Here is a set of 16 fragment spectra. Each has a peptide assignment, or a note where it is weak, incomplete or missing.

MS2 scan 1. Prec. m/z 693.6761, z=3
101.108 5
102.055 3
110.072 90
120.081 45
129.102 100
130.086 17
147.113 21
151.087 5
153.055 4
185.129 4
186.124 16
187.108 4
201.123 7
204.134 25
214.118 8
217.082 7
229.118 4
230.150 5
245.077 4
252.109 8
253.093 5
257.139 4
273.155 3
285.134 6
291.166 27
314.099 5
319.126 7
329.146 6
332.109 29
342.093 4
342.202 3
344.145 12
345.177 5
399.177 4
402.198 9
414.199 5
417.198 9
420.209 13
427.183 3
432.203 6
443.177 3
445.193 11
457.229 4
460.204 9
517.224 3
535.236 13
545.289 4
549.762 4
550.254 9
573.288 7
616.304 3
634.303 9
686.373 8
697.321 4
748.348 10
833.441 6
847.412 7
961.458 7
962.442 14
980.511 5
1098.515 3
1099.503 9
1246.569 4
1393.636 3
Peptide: KTDDIIFFHN(deam)VNVDESGK [98%]
Organism: Rattus norvegicus
Peak labels: 101.108 a1, 102.055 immonium E, 110.072 immonium H, 120.081 immonium F, 129.102 y1-H2O, 130.086 y1-NH3, 147.113 y1, 186.124 y2-H2O, 187.108 y2-NH3, 201.123 int(DI-CO), 204.134 y2, 214.118 int(VN), 217.082 int(TD), 229.118 int(DI), 230.150 b2, 245.077 int(DE), 253.093 int(HN(deam)), 257.139 int(FH-CO), 273.155 y3-H2O, 285.134 int(FH), 291.166 y3, 314.099 int(TDD-H2O), 329.146 int(N(deam)VN), 332.109 int(TDD), 342.202 int(DII), 344.145 int(DDI), 345.177 b3, 402.198 y4-H2O, 420.209 y4, 432.203 int(FFH), 443.177 b4-NH3, 445.193 int(TDDI), 457.229 int(DDII), 460.204 b4, 517.224 y5-H2O, 535.236 y5, 545.289 a5, 550.254 y10^2, 573.288 b5, 634.303 y6, 686.373 b6, 697.321 y12^2, 748.348 y7, 833.441 b7, 847.412 y8, 962.442 y9, 980.511 b8, 1099.503 y10, 1246.569 y11, 1393.636 y12

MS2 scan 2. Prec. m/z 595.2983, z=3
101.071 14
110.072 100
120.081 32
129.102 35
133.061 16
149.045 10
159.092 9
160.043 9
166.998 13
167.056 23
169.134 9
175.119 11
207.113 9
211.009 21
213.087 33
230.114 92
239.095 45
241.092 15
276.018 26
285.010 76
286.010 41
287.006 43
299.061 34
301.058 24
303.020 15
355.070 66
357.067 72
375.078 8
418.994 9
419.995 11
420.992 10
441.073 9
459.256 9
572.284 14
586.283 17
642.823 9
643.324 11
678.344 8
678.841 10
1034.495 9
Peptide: KPVTEFATC(cam)HLAQAPN [90%]
Specificity: one end was not made by the enzyme
Peak labels: 101.071 immonium Q, 110.072 immonium H, 120.081 immonium F, 133.061 y1, 213.087 y2-NH3, 230.114 y2, 586.283 b10^2, 642.823 b11^2, 643.324 b11^2 iso1, 678.344 b12^2, 678.841 b12^2 iso1, 1034.495 b9

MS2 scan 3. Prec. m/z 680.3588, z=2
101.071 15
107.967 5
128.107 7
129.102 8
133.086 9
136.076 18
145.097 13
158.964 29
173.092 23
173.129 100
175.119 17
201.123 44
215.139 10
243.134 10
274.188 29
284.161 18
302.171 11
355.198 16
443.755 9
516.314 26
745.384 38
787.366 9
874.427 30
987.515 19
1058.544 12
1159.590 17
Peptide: TVTALEGGDLEVR [99%]
Organism: Rattus norvegicus; Specificity: one end was not made by the enzyme
Peak labels: 145.097 int(TA-CO), 173.092 int(TA), 173.129 a2, 175.119 y1, 201.123 b2, 215.139 int(LE-CO), 243.134 int(LE), 274.188 y2, 284.161 b3-H2O, 302.171 b3, 355.198 b4-H2O, 516.314 y4, 745.384 y7, 874.427 y8, 987.515 y9, 1058.544 y10, 1159.590 y11

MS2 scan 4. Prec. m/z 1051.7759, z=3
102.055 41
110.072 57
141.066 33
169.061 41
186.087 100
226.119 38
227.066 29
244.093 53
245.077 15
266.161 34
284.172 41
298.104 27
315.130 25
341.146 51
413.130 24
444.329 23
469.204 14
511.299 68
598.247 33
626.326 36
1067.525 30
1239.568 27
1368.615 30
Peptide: ANEDDENSPQDQEALEEGDANQQN(deam)GGIHK [90%]
Organism: Rattus norvegicus
Peak labels: 102.055 immonium E, 110.072 immonium H, 169.061 b2-NH3, 186.087 b2, 226.119 int(PQ), 227.066 int(ED-H2O), 244.093 int(NE), 245.077 int(ED), 266.161 y2-H2O, 284.172 y2, 298.104 b3-NH3, 315.130 b3, 341.146 int(PQD), 413.130 b4-NH3, 469.204 int(PQDQ), 511.299 y5, 598.247 int(PQDQE), 626.326 y6, 1067.525 y10, 1239.568 y12, 1368.615 y13

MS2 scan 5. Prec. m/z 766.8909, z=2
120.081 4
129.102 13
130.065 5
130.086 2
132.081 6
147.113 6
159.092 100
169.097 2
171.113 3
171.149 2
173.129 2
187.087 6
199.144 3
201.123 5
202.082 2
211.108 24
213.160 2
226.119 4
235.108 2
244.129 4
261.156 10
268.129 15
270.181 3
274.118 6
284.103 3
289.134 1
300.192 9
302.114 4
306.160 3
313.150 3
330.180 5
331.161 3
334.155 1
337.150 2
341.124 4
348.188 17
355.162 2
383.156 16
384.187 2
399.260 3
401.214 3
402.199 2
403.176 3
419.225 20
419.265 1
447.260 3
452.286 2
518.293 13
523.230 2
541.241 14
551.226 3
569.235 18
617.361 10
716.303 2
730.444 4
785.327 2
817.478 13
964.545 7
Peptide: LN(-nh3)GDWFSIVVASNK [75%]
Peak labels: 120.081 immonium F, 129.102 y1-H2O, 130.086 y1-NH3, 147.113 y1, 159.092 immonium W, 171.113 int(VA), 171.149 int(VV-CO), 173.129 int(SI-CO), 199.144 int(VV), 201.123 int(SI), 202.082 int(SN), 211.108 b2, 213.160 int(IV), 235.108 int(FS), 244.129 y2-NH3, 261.156 y2, 268.129 b3, 270.181 int(VVA), 274.118 int(DW-CO), 300.192 int(SIV), 302.114 int(DW), 306.160 int(WF-CO), 330.180 y3-H2O, 331.161 y3-NH3, 334.155 int(WF), 348.188 y3, 355.162 a4, 383.156 b4, 399.260 int(SIVV), 401.214 y4-H2O, 402.199 y4-NH3, 419.225 y4, 447.260 int(FSIV), 518.293 y5, 541.241 a5, 551.226 b5-H2O, 569.235 b5, 617.361 y6, 716.303 b6, 730.444 y7, 785.327 b7-H2O, 817.478 y8, 964.545 y9

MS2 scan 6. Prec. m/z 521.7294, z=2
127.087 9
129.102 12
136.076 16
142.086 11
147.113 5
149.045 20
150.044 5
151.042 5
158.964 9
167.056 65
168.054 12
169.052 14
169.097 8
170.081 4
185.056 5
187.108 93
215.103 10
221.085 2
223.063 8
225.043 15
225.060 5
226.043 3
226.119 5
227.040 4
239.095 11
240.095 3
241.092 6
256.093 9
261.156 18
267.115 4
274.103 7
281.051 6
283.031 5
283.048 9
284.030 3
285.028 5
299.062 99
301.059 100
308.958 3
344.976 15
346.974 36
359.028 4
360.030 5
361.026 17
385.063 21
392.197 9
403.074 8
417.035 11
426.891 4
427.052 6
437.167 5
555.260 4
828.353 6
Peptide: DVDSAYMNK [75%]
Peak labels: 129.102 y1-H2O, 136.076 immonium Y, 147.113 y1, 187.108 a2, 215.103 b2, 256.093 int(DSA-H2O), 261.156 y2, 274.103 int(DSA), 392.197 y3, 437.167 int(DSAY), 555.260 y4, 828.353 y7

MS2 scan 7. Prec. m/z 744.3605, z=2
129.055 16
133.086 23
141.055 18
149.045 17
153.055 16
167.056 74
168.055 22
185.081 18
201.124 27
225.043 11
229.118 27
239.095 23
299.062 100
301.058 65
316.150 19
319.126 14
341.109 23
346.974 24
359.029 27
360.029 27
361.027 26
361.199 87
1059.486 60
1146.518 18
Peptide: LDISPSEVNGDWR [90%]
Organism: Rattus norvegicus; Specificity: one end was not made by the enzyme
Peak labels: 201.124 a2, 229.118 b2, 316.150 int(DIS), 361.199 y2, 1059.486 y9, 1146.518 y10

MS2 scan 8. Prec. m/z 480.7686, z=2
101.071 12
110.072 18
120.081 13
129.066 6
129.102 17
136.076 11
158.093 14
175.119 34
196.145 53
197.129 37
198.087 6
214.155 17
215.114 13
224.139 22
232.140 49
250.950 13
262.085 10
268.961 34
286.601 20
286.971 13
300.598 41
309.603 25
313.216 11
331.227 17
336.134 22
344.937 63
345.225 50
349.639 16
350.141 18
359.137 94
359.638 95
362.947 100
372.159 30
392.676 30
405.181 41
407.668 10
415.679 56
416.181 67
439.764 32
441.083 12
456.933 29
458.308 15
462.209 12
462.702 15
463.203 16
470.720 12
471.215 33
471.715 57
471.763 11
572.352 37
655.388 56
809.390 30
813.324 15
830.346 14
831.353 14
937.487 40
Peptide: QLM(ox)NLLGR [99%]
Organism: Rattus norvegicus; Specificity: one end was not made by the enzyme
Peak labels: 101.071 a1, 158.093 y1-NH3, 175.119 y1, 214.155 a2, 215.114 y2-NH3, 224.139 b2-H2O, 232.140 y2, 345.225 y3, 372.159 b3-NH3, 458.308 y4, 471.763 precursor-H2O^2, 572.352 y5, 655.388 y6-CH4SO

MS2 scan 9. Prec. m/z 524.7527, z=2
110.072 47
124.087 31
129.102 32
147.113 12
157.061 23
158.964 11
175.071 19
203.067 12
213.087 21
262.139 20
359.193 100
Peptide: SDIC(cam)TLPDK [99%]
Organism: Rattus norvegicus; Specificity: one end was not made by the enzyme
Peak labels: 129.102 y1-H2O, 147.113 y1, 175.071 a2, 203.067 b2, 213.087 int(PD), 262.139 y2, 359.193 y3

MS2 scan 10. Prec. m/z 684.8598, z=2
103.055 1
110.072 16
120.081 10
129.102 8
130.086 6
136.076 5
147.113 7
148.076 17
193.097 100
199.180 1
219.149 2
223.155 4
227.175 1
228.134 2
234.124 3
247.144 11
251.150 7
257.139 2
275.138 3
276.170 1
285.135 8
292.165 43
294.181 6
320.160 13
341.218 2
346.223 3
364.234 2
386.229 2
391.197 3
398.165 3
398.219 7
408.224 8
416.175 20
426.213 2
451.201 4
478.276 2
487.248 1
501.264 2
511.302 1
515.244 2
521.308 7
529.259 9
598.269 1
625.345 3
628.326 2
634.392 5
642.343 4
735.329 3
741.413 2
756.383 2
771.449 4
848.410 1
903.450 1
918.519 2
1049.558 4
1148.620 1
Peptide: (cam)-YVMFHLINFK [90%]
Peak labels: 110.072 immonium H, 120.081 immonium F, 129.102 y1-H2O, 130.086 y1-NH3, 136.076 immonium Y, 147.113 y1, 193.097 a1, 199.180 int(LI-CO), 223.155 int(HL-CO), 227.175 int(LI), 228.134 int(IN), 251.150 int(HL), 257.139 int(FH-CO), 276.170 y2-H2O, 285.135 int(FH), 292.165 a2, 294.181 y2, 320.160 b2, 341.218 int(LIN), 364.234 int(HLI), 386.229 y6^2, 391.197 y3-NH3, 398.219 int(FHL), 408.224 y3, 416.175 int(MFH), 451.201 b3, 478.276 int(HLIN), 511.302 int(FHLI), 515.244 int(VMFH), 521.308 y4, 529.259 int(MFHL), 598.269 b4, 634.392 y5, 735.329 b5, 771.449 y6, 848.410 b6, 918.519 y7, 1049.558 y8, 1148.620 y9

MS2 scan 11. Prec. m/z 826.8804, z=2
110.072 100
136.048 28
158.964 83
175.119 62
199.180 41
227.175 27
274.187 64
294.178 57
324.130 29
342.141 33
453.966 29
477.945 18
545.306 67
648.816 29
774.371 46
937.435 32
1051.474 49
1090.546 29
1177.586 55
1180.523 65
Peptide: TGSGGIENYNDAAQ(deam)VR [85%]
Peak labels: 175.119 y1, 274.187 y2, 342.141 b5-H2O, 545.306 y5, 774.371 y7, 937.435 y8, 1051.474 y9, 1180.523 y10

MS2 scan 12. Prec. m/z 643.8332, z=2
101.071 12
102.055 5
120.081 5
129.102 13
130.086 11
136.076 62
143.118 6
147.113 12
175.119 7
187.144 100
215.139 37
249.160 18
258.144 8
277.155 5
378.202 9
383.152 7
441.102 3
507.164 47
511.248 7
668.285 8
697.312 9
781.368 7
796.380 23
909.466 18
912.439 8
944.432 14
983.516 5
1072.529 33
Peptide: TLYIVADNVEK and a sodium ion in place of a proton (+21.982 Da), position not fixed by the fragments [90%]
Organism: Rattus norvegicus
Peak labels: 129.102 y1-H2O, 130.086 y1-NH3, 136.076 immonium Y, 147.113 y1, 187.144 a2, 215.139 b2, 249.160 int(LY-CO), 277.155 int(LY), 378.202 b3, 511.248 y4, 697.312 y6, 796.380 y7, 909.466 y8, 1072.529 y9

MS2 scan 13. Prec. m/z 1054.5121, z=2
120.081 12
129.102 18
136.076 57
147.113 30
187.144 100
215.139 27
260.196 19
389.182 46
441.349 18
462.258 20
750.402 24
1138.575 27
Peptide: TIGSYAEFTPYQFLDDLK [90%]
Specificity: one end was not made by the enzyme
Peak labels: 120.081 immonium F, 129.102 y1-H2O, 136.076 immonium Y, 147.113 y1, 187.144 a2, 215.139 b2, 260.196 y2, 389.182 int(PYQ), 750.402 y6, 1138.575 y9

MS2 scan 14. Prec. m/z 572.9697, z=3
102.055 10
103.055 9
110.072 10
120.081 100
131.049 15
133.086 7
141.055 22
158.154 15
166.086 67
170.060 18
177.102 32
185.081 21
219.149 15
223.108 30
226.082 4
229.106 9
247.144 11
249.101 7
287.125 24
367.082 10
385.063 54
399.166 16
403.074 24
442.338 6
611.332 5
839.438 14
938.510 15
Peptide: VFVQHIDVLENSLGF [90%]
Specificity: one end was not made by the enzyme
Peak labels: 102.055 immonium E, 110.072 immonium H, 120.081 immonium F, 166.086 y1, 219.149 a2, 223.108 y2, 247.144 b2, 611.332 b5, 839.438 b7, 938.510 b8

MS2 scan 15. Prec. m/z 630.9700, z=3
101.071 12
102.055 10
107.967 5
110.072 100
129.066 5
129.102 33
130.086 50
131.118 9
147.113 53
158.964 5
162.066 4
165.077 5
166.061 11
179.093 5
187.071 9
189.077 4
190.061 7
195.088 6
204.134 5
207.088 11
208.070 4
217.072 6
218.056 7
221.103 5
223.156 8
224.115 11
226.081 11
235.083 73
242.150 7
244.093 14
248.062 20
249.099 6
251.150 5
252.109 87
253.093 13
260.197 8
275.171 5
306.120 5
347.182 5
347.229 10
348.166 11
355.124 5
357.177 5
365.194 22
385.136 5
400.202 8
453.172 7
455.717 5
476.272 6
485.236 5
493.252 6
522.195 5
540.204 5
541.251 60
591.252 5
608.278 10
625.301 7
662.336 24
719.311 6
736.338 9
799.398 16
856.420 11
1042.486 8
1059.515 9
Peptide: NHLQDQLNQ(deam)HGEESIK [50%]; alternatively NHLQDQLN(deam)QHGEESIK [50%]
The peaks do not settle the modification site.
Organism: Rattus norvegicus
Peak labels, assuming the first: 101.071 immonium Q, 102.055 immonium E, 110.072 immonium H, 129.102 y1-H2O, 130.086 y1-NH3, 147.113 y1, 187.071 int(GE), 195.088 int(HG), 223.156 int(HL-CO), 224.115 a2, 235.083 b2-NH3, 242.150 int(LQ), 244.093 int(QD), 251.150 int(HL), 252.109 b2, 260.197 y2, 347.182 b3-H2O, 347.229 y3, 348.166 b3-NH3, 357.177 int(LQD), 365.194 b3, 400.202 y7^2, 453.172 int(Q(deam)HGE), 455.717 y8-H2O^2, 476.272 y4, 485.236 int(LQDQ), 493.252 b4, 591.252 b5-NH3, 608.278 b5, 625.301 precursor-NH3^3, 662.336 y6, 719.311 b6-NH3, 736.338 b6, 799.398 y7, 1042.486 y9

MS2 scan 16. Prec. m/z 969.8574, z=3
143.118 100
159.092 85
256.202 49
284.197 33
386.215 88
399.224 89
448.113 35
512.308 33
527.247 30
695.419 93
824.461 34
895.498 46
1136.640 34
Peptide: (cam)-LLDLYGTPSNIDIWLGAIAEPLVPGGR [40%]
Peak labels: 143.118 a1, 159.092 immonium W, 256.202 a2, 284.197 b2, 386.215 y4, 399.224 b3, 512.308 b4, 527.247 int(PSNID), 695.419 y7, 824.461 y8, 895.498 y9, 1136.640 y12

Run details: The sample material stems from Rattus norvegicus. The enzyme used for digestion was trypsin.